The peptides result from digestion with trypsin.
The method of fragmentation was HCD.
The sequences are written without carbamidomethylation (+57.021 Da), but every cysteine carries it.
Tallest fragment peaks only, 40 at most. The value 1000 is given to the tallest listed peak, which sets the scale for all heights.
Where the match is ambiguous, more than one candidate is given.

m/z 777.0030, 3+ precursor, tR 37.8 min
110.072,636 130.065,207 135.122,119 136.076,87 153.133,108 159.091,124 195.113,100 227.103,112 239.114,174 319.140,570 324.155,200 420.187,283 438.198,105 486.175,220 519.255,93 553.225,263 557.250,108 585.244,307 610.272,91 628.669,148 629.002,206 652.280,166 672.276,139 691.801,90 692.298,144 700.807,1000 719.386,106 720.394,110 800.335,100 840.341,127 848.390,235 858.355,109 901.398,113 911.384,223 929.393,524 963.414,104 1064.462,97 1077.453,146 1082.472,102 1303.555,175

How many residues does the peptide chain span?
21 residues.

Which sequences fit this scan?
TSCHVSWAPPENDGGSQVTHY (firm)

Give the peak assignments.
  110.072 H immonium
  136.076 Y immonium
  159.091 W immonium
  195.113 internal PP
  227.103 internal PE
  239.114 internal TH
  319.140 y2
  324.155 internal PPE
  420.187 y3
  438.198 internal PPEN
  486.175 b4
  519.255 y4
  553.225 internal PPEND
  557.250 a5
  585.244 b5
  652.280 y12²⁺
  672.276 b6
  691.801 y13-H2O²⁺
  692.298 y13-NH3²⁺
  700.807 y13²⁺
  840.341 b7-H2O
  848.390 y8
  858.355 b7
  901.398 a8
  911.384 b8-H2O
  929.393 b8
  963.414 y9
  1077.453 y10
  1303.555 y12

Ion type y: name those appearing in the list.
y2, y3, y4, y8, y9, y10, y12 and y13.

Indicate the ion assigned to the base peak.
That peak, m/z 700.807, is y13²⁺: the last 13 residues (PPENDGGSQVTHY), charge 2+.

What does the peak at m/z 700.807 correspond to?
The peak at m/z 700.807 comes from y13²⁺, that is, the last 13 residues (PPENDGGSQVTHY), charge 2+.

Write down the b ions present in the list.
b4, b5, b6, b7 and b8.